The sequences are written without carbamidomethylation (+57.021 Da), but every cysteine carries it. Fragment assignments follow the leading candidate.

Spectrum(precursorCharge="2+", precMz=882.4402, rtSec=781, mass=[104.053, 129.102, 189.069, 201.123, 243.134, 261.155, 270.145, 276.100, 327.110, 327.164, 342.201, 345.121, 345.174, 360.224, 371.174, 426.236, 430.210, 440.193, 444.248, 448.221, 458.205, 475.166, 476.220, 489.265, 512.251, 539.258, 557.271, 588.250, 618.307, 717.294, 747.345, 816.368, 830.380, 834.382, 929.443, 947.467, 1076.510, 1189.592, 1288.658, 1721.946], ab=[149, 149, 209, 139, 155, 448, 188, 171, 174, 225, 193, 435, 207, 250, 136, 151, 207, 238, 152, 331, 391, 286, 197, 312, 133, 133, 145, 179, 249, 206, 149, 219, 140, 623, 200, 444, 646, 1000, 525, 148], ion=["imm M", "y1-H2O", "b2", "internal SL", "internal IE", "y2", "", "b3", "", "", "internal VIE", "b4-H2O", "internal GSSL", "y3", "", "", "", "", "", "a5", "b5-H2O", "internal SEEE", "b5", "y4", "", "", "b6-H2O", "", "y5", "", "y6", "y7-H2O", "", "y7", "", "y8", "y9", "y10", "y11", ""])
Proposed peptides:
1. MGSSLVIEISEEEVNK - 99%
Chemical formula: C74H126N18O29S
Theoretical neutral mass: 1762.8659 Da
Share of listed intensity explained: 75%
Backbone bonds with an ion: 12 of 15
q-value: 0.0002
Order not fixed by the main ion series: M1-G2, S4-L5, N15-K16

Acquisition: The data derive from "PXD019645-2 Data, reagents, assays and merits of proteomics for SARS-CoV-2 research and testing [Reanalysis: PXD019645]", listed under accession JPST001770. The study provides deep-scale proteomes of cell lines used in SARS-CoV-2 research (Calu-3, Caco-2, ACE2-transfected A549 and Vero E6) and follows proteome changes in Vero E6 cells on viral infection. It also builds spectral libraries for DIA and PRM assays of SARS-CoV-2 proteins. Digestion: trypsin. Instrument = Orbitrap Fusion Lumos.